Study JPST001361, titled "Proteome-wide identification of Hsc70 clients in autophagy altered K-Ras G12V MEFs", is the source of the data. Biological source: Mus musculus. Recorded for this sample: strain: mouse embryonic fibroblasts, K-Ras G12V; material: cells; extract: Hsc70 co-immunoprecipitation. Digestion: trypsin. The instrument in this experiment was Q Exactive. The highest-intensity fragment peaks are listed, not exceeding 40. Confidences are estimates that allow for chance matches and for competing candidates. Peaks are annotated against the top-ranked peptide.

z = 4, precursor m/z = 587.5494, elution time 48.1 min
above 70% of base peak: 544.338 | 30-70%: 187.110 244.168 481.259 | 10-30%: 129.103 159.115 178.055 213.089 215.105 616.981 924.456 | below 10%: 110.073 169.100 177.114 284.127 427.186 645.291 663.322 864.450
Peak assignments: 187.110 = a2, 244.168 = y2, 215.105 = b2, 924.456 = y16²⁺, 129.103 = y1-H2O, 110.073 = imm. H
Sequence: VDVSVPDVDVHGPDWNLKMPK
Certainty: 60%
Measured neutral mass: 2346.168 Da